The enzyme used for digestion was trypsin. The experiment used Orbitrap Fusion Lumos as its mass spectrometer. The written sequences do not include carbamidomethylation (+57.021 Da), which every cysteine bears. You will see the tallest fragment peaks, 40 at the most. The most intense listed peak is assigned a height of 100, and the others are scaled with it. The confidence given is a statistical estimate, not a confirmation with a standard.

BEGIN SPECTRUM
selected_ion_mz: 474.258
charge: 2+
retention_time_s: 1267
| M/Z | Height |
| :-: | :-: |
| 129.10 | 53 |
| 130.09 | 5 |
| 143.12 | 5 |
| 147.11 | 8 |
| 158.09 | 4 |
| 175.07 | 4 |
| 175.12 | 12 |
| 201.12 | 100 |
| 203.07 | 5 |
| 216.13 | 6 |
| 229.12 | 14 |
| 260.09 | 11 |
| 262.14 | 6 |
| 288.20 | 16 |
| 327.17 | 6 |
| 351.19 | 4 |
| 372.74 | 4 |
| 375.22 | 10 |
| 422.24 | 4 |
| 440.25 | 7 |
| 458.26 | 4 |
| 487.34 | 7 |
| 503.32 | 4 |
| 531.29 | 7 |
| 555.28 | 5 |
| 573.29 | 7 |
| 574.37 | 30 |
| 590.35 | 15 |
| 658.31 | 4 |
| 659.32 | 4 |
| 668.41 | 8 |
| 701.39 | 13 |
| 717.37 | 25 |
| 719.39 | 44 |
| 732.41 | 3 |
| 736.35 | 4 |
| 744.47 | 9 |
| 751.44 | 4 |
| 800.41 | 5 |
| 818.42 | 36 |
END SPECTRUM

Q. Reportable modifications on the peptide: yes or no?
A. No modification to report.

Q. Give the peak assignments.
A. y1 +K = 147.11; y2 +D = 262.14; y3 +L = 375.22; y4 +K = 503.32; y5 +S = 590.35; y6 +E = 719.39; b2 +DI = 229.12; b5 +ESK = 573.29; y1-H2O = 129.10; y1-NH3 = 130.09; y6-H2O = 701.39; y6-H2O(2+) = 351.19; b5-H2O = 555.28; a2 = 201.12; int(SK) = 216.13; int(IESK) = 458.26

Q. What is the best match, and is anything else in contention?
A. DIESKLDK 0.99
Probable second peptide in the scan: SDGLSAIKR/2 at m/z 473.77, with y1 = 175.12; b2 = 203.07; b3 = 260.09; y4 = 487.34; y5 = 574.37; y7 = 744.47